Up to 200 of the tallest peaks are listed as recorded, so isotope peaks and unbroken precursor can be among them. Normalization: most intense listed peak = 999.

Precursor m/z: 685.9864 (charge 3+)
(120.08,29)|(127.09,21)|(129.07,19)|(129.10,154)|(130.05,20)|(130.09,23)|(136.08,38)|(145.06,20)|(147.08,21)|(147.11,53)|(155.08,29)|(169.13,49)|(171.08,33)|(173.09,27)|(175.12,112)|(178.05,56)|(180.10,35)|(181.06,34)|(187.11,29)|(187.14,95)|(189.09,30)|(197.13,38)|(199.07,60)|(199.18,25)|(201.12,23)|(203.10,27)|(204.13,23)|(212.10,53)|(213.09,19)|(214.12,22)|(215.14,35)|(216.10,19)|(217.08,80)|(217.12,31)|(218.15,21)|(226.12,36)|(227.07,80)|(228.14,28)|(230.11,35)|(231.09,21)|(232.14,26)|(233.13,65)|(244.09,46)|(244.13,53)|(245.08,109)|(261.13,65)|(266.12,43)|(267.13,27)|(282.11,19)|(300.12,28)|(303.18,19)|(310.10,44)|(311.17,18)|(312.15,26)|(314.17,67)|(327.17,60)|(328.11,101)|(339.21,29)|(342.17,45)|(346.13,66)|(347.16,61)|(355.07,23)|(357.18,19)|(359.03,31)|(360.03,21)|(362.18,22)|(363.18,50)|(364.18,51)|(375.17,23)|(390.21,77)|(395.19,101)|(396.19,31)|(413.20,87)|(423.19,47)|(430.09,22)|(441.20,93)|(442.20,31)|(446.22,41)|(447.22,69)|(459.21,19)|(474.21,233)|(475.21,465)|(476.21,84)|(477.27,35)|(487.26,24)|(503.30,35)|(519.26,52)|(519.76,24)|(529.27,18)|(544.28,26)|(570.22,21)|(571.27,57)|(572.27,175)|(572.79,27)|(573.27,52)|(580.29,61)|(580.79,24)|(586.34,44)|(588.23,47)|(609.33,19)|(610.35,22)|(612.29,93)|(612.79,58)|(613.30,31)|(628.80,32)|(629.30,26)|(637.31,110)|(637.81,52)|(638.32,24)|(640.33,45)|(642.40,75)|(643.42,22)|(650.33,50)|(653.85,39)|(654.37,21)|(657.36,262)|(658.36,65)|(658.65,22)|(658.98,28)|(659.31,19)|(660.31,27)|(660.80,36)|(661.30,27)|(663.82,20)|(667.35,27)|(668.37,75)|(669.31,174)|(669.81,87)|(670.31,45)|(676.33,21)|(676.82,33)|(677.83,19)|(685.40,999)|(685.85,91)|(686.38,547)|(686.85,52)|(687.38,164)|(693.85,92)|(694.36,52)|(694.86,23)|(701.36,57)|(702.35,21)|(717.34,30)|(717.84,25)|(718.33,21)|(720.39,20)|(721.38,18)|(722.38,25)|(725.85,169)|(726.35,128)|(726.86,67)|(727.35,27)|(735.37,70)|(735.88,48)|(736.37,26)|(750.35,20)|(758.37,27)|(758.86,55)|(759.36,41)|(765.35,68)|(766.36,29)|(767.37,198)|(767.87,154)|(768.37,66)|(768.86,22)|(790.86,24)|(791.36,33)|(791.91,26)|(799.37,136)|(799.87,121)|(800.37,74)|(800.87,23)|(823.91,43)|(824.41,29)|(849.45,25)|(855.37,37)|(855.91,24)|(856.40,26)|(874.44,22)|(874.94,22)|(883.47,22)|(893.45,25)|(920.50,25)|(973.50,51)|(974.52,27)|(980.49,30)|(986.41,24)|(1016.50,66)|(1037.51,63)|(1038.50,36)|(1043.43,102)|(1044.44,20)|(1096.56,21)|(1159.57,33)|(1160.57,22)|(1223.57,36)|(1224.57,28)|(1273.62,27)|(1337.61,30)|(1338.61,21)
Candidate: EDTIM(ox)LNGEGSKDM(ox)ISQR, confident, 99%
Modifications: oxidation on M5 and oxidation on M14 | Theoretical neutral mass: 2054.9249 Da | Mass error: +6.1 ppm | Share of listed intensity explained: 35% | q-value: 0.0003
Assignments: 175.12 [y1], 303.18 [y2], 390.21 [y3], 503.30 [y4], 650.33 [y5], 765.35 [y6], 893.45 [y7], 980.49 [y8], 1037.51 [y9], 519.26 [y9++], 1223.57 [y11], 612.29 [y11++], 1337.61 [y12], 669.31 [y12++], 725.85 [y13++], 799.37 [y14++], 855.91 [y15++], 245.08 [b2], 346.13 [b3], 459.21 [b4], 701.36 [y6-CH4SO], 973.50 [y9-CH4SO], 1159.57 [y11-CH4SO], 580.29 [y11-CH4SO++], 1273.62 [y12-CH4SO], 637.31 [y12-CH4SO++], 660.31 [y12-H2O++], 660.80 [y12-NH3++], 693.85 [y13-CH4SO++], 717.34 [y13-NH3++], 767.37 [y14-CH4SO++], 790.86 [y14-NH3++], 823.91 [y15-CH4SO++], 227.07 [b2-H2O], 328.11 [b3-H2O], 441.20 [b4-H2O], 588.23 [b5-H2O], 217.08 [a2], 244.09 [GEG internal], 362.18 [TIM(ox) internal], 375.17 [M(ox)LN internal], 442.20 [b4-H2O 13C], 519.76 [y9++ 13C], 580.79 [y11-CH4SO++ 13C], 612.79 [y11++ 13C], 613.30 [y11++ 13C2], 637.81 [y12-CH4SO++ 13C], 638.32 [y12-CH4SO++ 13C2], 661.30 [y12-NH3++ 13C], 669.81 [y12++ 13C], 670.31 [y12++ 13C2], 694.36 [y13-CH4SO++ 13C], 694.86 [y13-CH4SO++ 13C2], 717.84 [y13-NH3++ 13C], 726.35 [y13++ 13C], 726.86 [y13++ 13C2], 727.35 [y13++ 13C3], 766.36 [y6 13C], 767.87 [y14-CH4SO++ 13C], 768.37 [y14-CH4SO++ 13C2], 791.36 [y14-NH3++ 13C], 799.87 [y14++ 13C], 800.37 [y14++ 13C2], 800.87 [y14++ 13C3], 824.41 [y15-CH4SO++ 13C], 974.52 [y9-CH4SO 13C], 1038.50 [y9 13C], 1160.57 [y11-CH4SO 13C], 1224.57 [y11 13C], 1338.61 [y12 13C]

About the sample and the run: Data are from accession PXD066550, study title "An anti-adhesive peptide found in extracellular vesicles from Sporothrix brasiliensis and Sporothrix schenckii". Biological source: Sporothrix sp. Proteolysis: trypsin. Instrument and fragmentation method: Orbitrap Exploris 480, HCD.